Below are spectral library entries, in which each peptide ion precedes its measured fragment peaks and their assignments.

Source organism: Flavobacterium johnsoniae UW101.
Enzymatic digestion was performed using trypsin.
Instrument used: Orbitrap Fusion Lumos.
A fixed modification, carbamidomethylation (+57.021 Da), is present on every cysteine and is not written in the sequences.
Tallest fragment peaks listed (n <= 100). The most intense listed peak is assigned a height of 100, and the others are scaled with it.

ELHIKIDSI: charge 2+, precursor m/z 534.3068
102.054: 7 <a1+>
102.975: 7
103.826: 8
108.451: 7
109.738: 7
110.071: 34 <imm H>
120.080: 10
127.458: 9
129.102: 25
130.697: 9
132.101: 27 <y1+>
137.200: 8
141.073: 10
147.112: 14
157.765: 10
159.733: 11
173.128: 24
197.128: 16
201.122: 21 <y2-H2O+>
212.284: 11
215.138: 45 <a2+>
219.133: 42 <y2+>
221.128: 14
235.606: 12
242.149: 17
251.150: 15 <internal LH>
281.063: 13
344.422: 12
362.182: 42 <b3-H2O+>
380.192: 40 <b3+>
404.239: 18 <y7-H2O++>
413.245: 100 <y7++>
416.238: 19 <b7-H2O++>
421.218: 23
461.605: 13
468.761: 13 <b8++>
475.263: 17 <b4-H2O+>
516.296: 18
525.303: 30 <precursor-H2O++>
575.338: 40 <y5+>
607.358: 15
613.329: 14
688.422: 37 <y6+>
716.441: 14 <b6-H2O+>
717.444: 17
735.439: 17
825.482: 32 <y7+>
918.506: 13 <b8-H2O+>
936.512: 13 <b8+>
1051.310: 15
How sure: 0.99

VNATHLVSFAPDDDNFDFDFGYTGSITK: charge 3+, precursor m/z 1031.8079
162.644: 10
168.065: 15
169.097: 11 <internal AP>
185.092: 12 <internal PD-CO>
204.087: 18
213.087: 34 <internal PD>
224.108: 11
229.048: 12
230.149: 19 <y2-H2O+>
235.108: 33 <internal SF>
239.114: 13 <internal TH>
244.130: 10
248.161: 78 <y2+>
250.118: 19
251.150: 19 <internal HL>
256.129: 15
263.103: 28 <internal FD>
278.114: 16
328.114: 46 <internal PDD>
341.112: 13
359.193: 15 <internal TGSI>
361.244: 20 <y3+>
366.139: 13
443.141: 75 <internal PDDD>
448.276: 23 <y4+>
495.266: 17 <a5+>
505.255: 22 <b5-H2O+>
505.298: 51 <y5+>
512.166: 17
512.300: 13
514.180: 13
523.263: 56 <b5+>
537.277: 24
540.157: 37
557.184: 40 <internal PDDDN>
585.260: 13
587.961: 12
606.347: 64 <y6+>
608.351: 32 <a6+>
618.334: 15 <b6-H2O+>
630.263: 13
633.746: 10
636.347: 100 <b6+>
704.254: 21 <internal PDDDNF>
707.418: 20 <a7+>
725.439: 12
735.416: 80 <b7+>
769.411: 34 <y7+>
802.255: 15
802.367: 12
804.436: 44 <b8-H2O+>
819.281: 42
822.447: 33 <b8+>
826.432: 77 <y8+>
838.383: 13
896.839: 14
941.491: 32
951.504: 69 <b9-H2O+>
969.520: 38 <b9+>
970.510: 14
973.500: 71 <y9+>
999.443: 15
1014.565: 13
1040.551: 98 <b10+>
1070.509: 21 <y10-H2O+>
1088.525: 69 <y10+>
1216.668: 20
1235.593: 53 <y11+>
1350.622: 64 <y12+>
1497.688: 21 <y13+>
1596.735: 15 <b15+>
1633.931: 15
How sure: 0.99